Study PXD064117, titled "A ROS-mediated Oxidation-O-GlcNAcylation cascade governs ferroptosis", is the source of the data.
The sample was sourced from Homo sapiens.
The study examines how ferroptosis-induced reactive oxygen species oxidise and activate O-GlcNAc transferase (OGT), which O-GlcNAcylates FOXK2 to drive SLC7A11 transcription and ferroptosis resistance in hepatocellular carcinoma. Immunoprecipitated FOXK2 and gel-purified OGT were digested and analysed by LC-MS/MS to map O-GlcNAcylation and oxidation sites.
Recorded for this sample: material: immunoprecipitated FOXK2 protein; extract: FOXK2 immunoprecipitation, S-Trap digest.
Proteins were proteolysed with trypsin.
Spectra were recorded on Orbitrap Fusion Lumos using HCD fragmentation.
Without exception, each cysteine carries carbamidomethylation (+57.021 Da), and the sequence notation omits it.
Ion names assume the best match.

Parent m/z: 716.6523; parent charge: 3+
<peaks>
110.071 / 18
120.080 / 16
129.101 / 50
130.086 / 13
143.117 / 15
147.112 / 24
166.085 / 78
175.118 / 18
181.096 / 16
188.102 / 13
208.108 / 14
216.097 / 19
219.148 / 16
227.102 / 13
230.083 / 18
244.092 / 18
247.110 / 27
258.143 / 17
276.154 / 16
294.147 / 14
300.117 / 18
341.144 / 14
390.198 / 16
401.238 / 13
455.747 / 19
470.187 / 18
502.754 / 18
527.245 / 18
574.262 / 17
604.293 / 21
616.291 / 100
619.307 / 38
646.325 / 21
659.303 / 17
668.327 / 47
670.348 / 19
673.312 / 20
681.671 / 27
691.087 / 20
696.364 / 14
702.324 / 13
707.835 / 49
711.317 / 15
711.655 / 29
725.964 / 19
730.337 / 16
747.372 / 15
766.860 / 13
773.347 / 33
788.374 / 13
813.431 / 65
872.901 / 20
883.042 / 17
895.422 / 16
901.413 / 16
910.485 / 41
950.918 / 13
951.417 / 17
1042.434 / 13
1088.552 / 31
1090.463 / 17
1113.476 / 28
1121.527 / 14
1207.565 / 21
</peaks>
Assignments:
y1-H2O 129.10
y1-NH3 130.09
y1 147.11
b2 247.11
y2-H2O 258.14
y2 276.15
PSD internal 300.12
PEN internal 341.14
y3 390.20
PENE internal 470.19
PSDLN internal 527.25
y5 616.29
b6 659.30
b7 773.35
y17++ 951.42
y9-H2O 1042.43
y10-H2O 1113.48
Peptide call: VM[+15.9949]PSDLNLMADNSQPENEK
Estimated confidence: 80%
Measured neutral mass: 2146.935 Da